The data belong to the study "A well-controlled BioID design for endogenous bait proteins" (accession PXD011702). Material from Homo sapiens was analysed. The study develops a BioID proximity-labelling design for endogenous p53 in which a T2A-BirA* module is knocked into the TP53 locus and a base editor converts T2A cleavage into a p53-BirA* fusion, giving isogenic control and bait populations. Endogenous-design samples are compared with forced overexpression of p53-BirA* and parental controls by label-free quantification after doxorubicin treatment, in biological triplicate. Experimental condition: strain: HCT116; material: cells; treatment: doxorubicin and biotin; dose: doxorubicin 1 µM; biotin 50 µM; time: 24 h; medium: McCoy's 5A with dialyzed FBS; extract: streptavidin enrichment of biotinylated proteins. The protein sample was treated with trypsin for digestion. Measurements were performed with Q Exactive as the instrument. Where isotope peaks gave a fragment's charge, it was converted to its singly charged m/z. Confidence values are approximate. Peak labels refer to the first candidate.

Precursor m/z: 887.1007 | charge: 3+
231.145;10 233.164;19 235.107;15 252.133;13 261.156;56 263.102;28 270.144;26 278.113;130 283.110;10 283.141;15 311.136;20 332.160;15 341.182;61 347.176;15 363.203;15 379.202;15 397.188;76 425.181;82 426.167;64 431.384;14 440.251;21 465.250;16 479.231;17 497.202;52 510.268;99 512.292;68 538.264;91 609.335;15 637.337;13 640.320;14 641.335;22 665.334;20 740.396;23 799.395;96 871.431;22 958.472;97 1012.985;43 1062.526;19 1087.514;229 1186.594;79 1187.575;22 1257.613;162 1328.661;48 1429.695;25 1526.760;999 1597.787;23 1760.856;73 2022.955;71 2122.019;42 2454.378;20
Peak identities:
* 235.11 = internal-YA
* 252.13 = internal-APT-H2O
* 263.10 = internal-DF
* 270.14 = internal-APT
* 278.11 = b3
* 283.14 = internal-YF-CO
* 311.14 = internal-YF
* 332.16 = internal-YAP
* 341.18 = internal-APTA
* 397.19 = a4
* 425.18 = b4
* 426.17 = internal-DFY
* 440.25 = internal-PTAAV
* 497.20 = internal-DFYA
* 510.27 = a5
* 512.29 = y4
* 538.26 = b5
* 609.34 = a6
* 637.34 = b6
* 641.34 = y5
* 740.40 = y6
* 799.40 = y15²⁺
* 871.43 = y7
* 958.47 = y8
* 1087.51 = y9
* 1186.59 = y10
* 1257.61 = y11
* 1328.66 = y12
* 1429.70 = y13
* 1526.76 = y14
* 1597.79 = y15
* 1760.86 = y16
* 2022.96 = y18
* 2122.02 = y19
Possible identities:
1. GGYFLVDFYAPTAAVESMVEHLSR: 0.99
PTMs: none | Formula: C122H179N29O36S | Mass error: +0.5 ppm | Taxon: Homo sapiens | Measured neutral mass: 2658.280 Da